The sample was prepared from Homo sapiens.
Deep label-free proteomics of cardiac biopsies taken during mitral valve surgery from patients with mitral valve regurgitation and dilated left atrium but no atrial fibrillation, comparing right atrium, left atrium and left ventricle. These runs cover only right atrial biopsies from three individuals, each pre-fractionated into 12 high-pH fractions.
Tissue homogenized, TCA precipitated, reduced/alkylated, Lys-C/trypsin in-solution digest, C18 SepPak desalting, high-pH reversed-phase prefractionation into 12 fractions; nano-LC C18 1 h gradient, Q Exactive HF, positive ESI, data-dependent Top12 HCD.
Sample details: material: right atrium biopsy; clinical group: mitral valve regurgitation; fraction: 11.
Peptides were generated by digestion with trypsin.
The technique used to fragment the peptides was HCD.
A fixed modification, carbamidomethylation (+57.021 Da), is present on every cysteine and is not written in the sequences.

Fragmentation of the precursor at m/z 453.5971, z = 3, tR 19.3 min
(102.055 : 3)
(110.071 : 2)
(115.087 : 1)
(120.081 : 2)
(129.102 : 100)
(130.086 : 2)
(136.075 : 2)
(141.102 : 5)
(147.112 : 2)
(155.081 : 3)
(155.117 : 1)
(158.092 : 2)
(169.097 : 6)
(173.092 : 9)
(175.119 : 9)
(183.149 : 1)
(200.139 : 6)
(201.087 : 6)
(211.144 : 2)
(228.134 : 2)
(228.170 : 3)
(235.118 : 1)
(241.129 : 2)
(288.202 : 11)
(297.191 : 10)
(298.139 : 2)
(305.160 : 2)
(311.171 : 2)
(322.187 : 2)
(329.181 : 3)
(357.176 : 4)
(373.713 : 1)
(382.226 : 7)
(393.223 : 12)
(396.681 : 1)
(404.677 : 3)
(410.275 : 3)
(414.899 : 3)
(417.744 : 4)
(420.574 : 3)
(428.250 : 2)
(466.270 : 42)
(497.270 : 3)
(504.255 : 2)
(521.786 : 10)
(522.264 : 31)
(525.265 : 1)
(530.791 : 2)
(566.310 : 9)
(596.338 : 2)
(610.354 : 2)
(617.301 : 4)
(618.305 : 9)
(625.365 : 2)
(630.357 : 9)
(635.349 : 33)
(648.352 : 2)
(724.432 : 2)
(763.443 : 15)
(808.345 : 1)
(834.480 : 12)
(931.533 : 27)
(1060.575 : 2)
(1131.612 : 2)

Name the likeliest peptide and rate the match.
VKAEPAKIEAFR, firm

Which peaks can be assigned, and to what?
175.12,y1
322.19,y2
393.22,y3
522.26,y4
635.35,y5
763.44,y6
382.23,y6^2
834.48,y7
417.74,y7^2
931.53,y8
466.27,y8^2
1060.58,y9
530.79,y9^2
1131.61,y10
566.31,y10^2
630.36,y11^2
420.57,y11^3
228.17,b2
428.25,b4
596.34,b6
724.43,b7
158.09,y1-17
305.16,y2-17
504.26,y4-18
373.71,y6-17^2
521.79,y9-18^2
211.14,b2-17
141.10,b3-18^2
169.10,PA internal
173.09,AE-28 internal
200.14,KA internal
201.09,AE internal
297.19,PAK internal
298.14,AEP internal
311.17,KAE-18 internal
329.18,KAE internal
410.28,PAKI internal
610.35,PAKIEA internal
102.06,imm E
120.08,imm F